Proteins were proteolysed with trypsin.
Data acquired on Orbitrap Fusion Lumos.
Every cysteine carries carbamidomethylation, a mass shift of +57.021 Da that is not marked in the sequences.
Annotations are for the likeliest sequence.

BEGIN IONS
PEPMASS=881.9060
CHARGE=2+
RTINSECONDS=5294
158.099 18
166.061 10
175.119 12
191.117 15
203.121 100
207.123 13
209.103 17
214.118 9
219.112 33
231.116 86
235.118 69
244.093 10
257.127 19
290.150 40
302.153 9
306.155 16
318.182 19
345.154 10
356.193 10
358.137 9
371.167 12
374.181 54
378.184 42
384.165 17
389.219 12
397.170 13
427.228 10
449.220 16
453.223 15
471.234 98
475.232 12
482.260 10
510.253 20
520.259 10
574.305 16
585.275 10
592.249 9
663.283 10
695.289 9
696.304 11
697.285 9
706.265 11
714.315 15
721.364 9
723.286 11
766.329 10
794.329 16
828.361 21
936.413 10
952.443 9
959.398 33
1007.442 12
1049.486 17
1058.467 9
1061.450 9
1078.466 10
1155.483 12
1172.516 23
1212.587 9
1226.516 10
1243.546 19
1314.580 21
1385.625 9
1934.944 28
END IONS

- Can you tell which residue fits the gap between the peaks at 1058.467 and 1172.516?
  For a gap of 114.049, the match is asparagine (N), with residue mass 114.043.

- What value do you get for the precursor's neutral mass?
  1761.797 Da, which is the difference m/z − 1.00728 multiplied by 2.

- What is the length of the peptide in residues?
  Residue count: 16.

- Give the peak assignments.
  {"374.18": "y3 +HAF", "471.23": "y4 +P", "585.28": "y5 +N", "714.32": "y6 +E", "828.36": "y7 +N", "959.40": "y8 +M", "1058.47": "y9 +V", "1172.52": "y10 +N", "1243.55": "y11 +A", "1314.58": "y12 +A", "1385.63": "y13 +A", "231.12": "b2 +MV", "378.18": "b3 +F", "449.22": "b4 +A", "520.26": "b5 +A", "1049.49": "b10", "219.11": "y2-H2O", "453.22": "y4-H2O", "696.30": "y6-H2O", "697.29": "y6-NH3", "1155.48": "y10-NH3", "1226.52": "y11-NH3", "203.12": "a2", "207.12": "int. PH-CO", "209.10": "int. HA", "214.12": "int. NV", "235.12": "int. PH", "244.09": "int. NE", "290.15": "int. FAA", "306.16": "int. PHA", "318.18": "int. VFA", "356.19": "int. AANV", "358.14": "int. NEN", "389.22": "int. VFAA"}

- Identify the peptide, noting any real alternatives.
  {"MVFAAANVMNENPHAF": "99%"}

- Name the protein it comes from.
  Uncharacterized protein (g.15511, A0A1B6GPT9, Cuerna arida), residues 207 to 222.

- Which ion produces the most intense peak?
  The peak at m/z 203.121 is the ion a2, which here means the first 2 residues (MV), charge 1+, minus CO.